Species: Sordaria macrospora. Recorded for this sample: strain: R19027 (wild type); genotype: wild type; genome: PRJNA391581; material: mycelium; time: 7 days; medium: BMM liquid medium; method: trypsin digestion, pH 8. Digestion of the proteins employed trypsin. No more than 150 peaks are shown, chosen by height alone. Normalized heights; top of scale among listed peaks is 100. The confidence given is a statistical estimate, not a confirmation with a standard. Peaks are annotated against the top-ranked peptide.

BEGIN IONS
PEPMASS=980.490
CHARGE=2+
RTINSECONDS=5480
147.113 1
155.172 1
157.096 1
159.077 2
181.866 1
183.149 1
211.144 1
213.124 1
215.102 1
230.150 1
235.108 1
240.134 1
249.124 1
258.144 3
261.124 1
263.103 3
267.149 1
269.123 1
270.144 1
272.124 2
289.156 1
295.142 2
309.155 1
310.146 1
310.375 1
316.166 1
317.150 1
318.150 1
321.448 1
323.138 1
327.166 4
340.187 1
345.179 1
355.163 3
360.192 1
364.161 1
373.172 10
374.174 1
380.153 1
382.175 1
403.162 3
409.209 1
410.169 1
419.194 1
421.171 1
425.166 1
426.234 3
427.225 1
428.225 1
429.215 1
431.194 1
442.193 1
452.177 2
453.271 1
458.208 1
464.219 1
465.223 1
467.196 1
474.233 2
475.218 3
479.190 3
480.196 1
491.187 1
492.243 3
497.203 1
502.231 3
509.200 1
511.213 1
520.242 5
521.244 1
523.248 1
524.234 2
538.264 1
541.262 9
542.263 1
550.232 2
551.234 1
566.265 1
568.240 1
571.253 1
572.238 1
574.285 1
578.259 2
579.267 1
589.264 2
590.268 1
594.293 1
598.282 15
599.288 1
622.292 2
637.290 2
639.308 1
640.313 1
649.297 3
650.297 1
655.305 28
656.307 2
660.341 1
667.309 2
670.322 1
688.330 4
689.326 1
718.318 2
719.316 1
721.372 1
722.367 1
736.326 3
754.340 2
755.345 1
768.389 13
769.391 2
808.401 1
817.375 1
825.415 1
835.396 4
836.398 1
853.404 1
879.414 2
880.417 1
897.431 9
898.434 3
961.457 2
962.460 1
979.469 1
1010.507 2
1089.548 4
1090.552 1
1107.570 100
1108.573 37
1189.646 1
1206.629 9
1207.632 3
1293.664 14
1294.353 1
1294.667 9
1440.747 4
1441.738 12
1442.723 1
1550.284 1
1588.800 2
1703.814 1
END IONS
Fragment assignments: 147.113 = y1, 157.096 = int GV, 159.077 = b2, 183.149 = int PI-CO, 211.144 = int PI, 215.102 = int VD, 230.150 = a3, 235.108 = int FS, 240.134 = b3-H2O, 258.144 = b3, 263.103 = int DF, 267.149 = int FF-CO, 272.124 = int GVD, 295.142 = int FF, 323.138 = int PN(-nh3)GA, 340.187 = int PIE, 345.179 = a4, 355.163 = b4-H2O, 373.172 = b4, 374.174 = b4 isotope, 382.175 = int FFS, 410.169 = int DFF, 419.194 = int GVDF, 452.177 = int PN(-nh3)GAE, 453.271 = int PIEL, 492.243 = a5, 497.203 = int DFFS, 502.231 = b5-H2O, 520.242 = b5, 521.244 = b5 isotope, 598.282 = y6, 599.288 = y6 isotope, 637.290 = y7-H2O, 649.297 = b6-H2O, 650.297 = b6-H2O isotope, 655.305 = y7, 656.307 = y7 isotope, 667.309 = b6, 736.326 = b7-H2O, 754.340 = b7, 755.345 = b7 isotope, 768.389 = y8, 769.391 = y8 isotope, 825.415 = a8, 835.396 = b8-H2O, 836.398 = b8-H2O isotope, 853.404 = b8, 879.414 = y9-H2O, 880.417 = y9-H2O isotope, 897.431 = y9, 898.434 = y9 isotope, 1010.507 = y10, 1089.548 = y11-H2O, 1090.552 = y11-H2O isotope, 1107.570 = y11, 1108.573 = y11 isotope, 1206.629 = y12, 1207.632 = y12 isotope, 1293.664 = y13, 1294.667 = y13 isotope, 1440.747 = y14, 1441.738 = b14-H2O
Plausible peptides: {"TGVDFFSVPIELGPN(-nh3)GAEK": "70%", "something else": "30%"}
Measured neutral mass: 1958.965 Da